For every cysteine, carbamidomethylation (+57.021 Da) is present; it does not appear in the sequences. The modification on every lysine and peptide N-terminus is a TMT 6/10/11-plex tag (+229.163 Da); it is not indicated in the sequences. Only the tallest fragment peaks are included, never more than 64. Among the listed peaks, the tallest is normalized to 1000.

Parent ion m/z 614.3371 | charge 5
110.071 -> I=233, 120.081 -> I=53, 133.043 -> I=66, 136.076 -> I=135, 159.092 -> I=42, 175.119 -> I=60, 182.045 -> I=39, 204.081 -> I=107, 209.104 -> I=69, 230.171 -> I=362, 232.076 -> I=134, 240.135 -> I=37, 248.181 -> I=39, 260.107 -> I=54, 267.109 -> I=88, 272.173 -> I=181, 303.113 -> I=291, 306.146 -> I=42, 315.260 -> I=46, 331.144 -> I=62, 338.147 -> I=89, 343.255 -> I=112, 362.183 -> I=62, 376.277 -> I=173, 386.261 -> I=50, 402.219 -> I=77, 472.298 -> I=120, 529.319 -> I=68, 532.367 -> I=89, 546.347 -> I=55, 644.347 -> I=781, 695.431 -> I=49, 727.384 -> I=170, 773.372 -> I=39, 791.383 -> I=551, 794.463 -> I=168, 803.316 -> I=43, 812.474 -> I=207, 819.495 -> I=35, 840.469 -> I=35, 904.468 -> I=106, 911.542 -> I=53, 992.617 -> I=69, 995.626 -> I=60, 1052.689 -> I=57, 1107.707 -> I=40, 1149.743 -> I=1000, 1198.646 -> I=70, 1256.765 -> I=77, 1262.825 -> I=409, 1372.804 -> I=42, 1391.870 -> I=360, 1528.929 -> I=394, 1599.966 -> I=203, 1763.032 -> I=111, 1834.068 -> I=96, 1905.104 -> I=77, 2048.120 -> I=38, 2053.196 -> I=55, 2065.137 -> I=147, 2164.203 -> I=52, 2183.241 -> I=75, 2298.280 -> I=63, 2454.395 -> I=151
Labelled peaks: y(1) +K 376.277, y(3) +GV 532.367, y(4) +Y 695.431, y(5) +K 1052.689, y(6) +P 1149.743, y(7) +L 1262.825, y(8) +E 1391.870, y(9) +H 1528.929, y(10) +A 1599.966, y(11) +Y 1763.032, y(12) +A 1834.068, y(13) +A 1905.104, y(14) +C 2065.137, y(15) +V 2164.203, b(1) +I 343.255, b(2) +E 472.298, b(3) +G 529.319, b(4) +D 644.347, b(5) +M[Oxidation] 791.383, b(6) +I 904.468, y(14)-NH3 2048.120, b(5)-CH4SO 727.384, b(5)-H2O 773.372, b(6)-CH4SO 840.469, a(1) 315.260, int CA-CO 204.081, int AH 209.104, int CA 232.076, int VC 260.107, int HE 267.109, int CAA 303.113, int AAY 306.146, int VCA 331.144, int AHE 338.147, H immonium 110.071, C(cam) immonium 133.043, Y immonium 136.076, cleaved tag 230.171
Best match: IEGDM[Oxidation]IVCAAYAHELPKYGVK
Confidence: confident, 99%
Mods: oxidation on M5; Monoisotopic mass: 3066.6491 Da; Error: +0.0 ppm; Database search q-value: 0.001; Protein's organism: Homo sapiens; Observed mass: 3066.649 Da

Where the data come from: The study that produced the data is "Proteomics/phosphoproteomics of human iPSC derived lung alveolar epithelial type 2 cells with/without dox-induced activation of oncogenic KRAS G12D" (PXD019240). The sample derives from Homo sapiens. Recorded for this sample: strain: iPSC line with NKX2-1 GFP and SFTPC tdTomato reporters; material: iPSC-derived alveolar epithelial type 2 cells; genotype: doxycycline-inducible KRAS G12D in AAVS1; extract: whole proteome; tmt mix: doxycycline vs vehicle. Proteins were proteolysed with trypsin. The peptides were measured on Q Exactive HF-X. Multiply charged fragments may be listed at their singly charged m/z, since the data were charge-deconvoluted.